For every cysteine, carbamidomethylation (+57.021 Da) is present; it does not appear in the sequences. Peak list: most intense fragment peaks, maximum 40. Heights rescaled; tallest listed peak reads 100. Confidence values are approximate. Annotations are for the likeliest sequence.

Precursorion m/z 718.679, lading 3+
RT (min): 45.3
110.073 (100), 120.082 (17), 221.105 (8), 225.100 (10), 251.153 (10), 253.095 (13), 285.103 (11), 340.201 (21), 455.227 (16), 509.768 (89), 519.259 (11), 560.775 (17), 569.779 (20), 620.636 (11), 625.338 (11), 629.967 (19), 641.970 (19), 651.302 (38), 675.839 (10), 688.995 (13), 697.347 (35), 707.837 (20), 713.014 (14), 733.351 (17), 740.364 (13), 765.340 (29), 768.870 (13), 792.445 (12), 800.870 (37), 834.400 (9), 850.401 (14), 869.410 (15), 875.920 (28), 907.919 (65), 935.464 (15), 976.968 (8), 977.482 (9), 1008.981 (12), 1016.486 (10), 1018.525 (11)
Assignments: 340.20 y3 +HLA, 455.23 y4 +D, 625.34 y6 +AV, 740.36 y7 +D, 869.41 y8 +E, 1016.49 y9 +F, 935.46 y19(2+), 1008.98 y20(2+) +M(ox), 285.10 b2 +HM(ox), 519.26 b11(2+), 569.78 b12(2+) +T, 707.84 b14(2+) +FE, 765.34 b15(2+) +D, 800.87 b16(2+) +A, 850.40 b17(2+) +V, 907.92 b18(2+) +D, 221.11 b2-CH4SO, 560.78 b12-H2O(2+), 697.35 p-CH4SO(3+), 713.01 p-NH3(3+), 225.10 internal-DH-CO, 251.15 internal-HL, 253.10 internal-DH, 110.07 Imm-H, 120.08 Imm-F
First choice: HM(ox)LRPAGGGGSTFEDAVDHLA
Assignment confidence: 0.99
Intensity explained: 64% | Protein: TBC1 domain family member 25 (TBC1D25, Q3MII6) | Species: Homo sapiens | Residues whose order the peaks leave open: L3-S11, H19-A21

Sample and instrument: Sample species: Homo sapiens. Fragmentation | HCD.